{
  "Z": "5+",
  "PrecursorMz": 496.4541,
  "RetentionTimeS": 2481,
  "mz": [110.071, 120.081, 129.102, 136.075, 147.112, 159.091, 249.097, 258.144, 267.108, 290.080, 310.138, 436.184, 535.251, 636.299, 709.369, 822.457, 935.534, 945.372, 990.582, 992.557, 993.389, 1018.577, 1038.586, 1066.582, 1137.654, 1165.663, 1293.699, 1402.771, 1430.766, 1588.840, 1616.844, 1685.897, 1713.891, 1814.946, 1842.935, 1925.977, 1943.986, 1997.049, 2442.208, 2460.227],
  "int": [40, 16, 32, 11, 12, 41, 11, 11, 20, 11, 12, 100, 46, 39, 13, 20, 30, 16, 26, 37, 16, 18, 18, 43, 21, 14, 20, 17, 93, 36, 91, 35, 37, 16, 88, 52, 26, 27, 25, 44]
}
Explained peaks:
147.112,y(1)
436.184,y(3)
535.251,y(4)
636.299,y(5)
267.108,b(2)
709.369,b(5)
822.457,b(6)
935.534,b(7)
1066.582,b(8)
1293.699,b(10)
1430.766,b(11)
1616.844,b(12)
1713.891,b(13)
1842.935,b(14)
1943.986,b(15)
129.102,y(1)-H2O
258.144,y(2)-H2O
310.138,y(5)-NH3^2
249.097,b(2)-H2O
1925.977,b(15)-H2O
1038.586,a(8)
1402.771,a(11)
1588.840,a(12)
1685.897,a(13)
1814.946,a(14)
290.080,int(C[Carbamidomethyl]E)
110.071,imm(H)
159.091,imm(W)
Shortlist: {"HEWKKLIMVQHWPETVC[Carbamidomethyl]EK": "99%"}
PTMs: carbamidomethylation on C17
Chemical formula: C113H172N30O29S2
Calculated mass: 2477.2348 Da
Explained intensity: 79%
Cleavages seen: 13 of 18
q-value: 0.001
Protein's organism: Homo sapiens
Precursor neutral mass: 2477.234 Da

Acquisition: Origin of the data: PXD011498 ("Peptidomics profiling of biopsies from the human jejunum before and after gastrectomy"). The sample was taken from Homo sapiens. The sample: material: jejunum biopsy tissue; extract: peptides, guanidine HCl homogenate, acetonitrile precipitation, HLB solid phase extraction, reduced and alkylated. No digest: the peptides were measured without adding a protease. Measurements were performed with Q Exactive as the instrument.